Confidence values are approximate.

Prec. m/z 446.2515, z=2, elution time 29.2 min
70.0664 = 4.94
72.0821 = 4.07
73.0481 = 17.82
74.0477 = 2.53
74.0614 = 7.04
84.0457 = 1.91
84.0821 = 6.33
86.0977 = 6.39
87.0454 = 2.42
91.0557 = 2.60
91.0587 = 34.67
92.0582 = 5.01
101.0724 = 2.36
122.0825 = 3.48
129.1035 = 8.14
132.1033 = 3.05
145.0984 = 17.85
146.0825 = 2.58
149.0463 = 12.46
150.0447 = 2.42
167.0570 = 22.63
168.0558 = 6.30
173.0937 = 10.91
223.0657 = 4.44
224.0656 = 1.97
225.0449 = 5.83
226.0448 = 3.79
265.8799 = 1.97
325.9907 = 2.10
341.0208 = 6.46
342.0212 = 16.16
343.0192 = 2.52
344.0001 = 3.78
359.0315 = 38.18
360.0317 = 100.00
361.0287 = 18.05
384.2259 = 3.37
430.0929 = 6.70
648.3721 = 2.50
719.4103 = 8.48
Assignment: TAMIEITI
Est. probability: 55%
Competing matches: TAASRATTL, probability 5%; another sequence or form, probability 40%
Precursor neutral mass: 890.488 Da
Identified fragments for the first candidate: 74.0614 -> a1; 84.0457 -> immonium E-H2O; 86.0977 -> immonium L/I; 132.1033 -> y1; 145.0984 -> a2; 173.0937 -> b2; 719.4103 -> y6

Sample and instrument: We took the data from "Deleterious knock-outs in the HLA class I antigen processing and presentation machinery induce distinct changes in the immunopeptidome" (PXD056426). Species of origin: Homo sapiens. The sample: strain: HAP1; material: cultured cells; extract: HLA class I immunopeptides (W6/32 immunoprecipitation). Note that the peptides were measured with no protease digestion. The peptide ions were fragmented by HCD; the mass spectrometer was Q Exactive HF.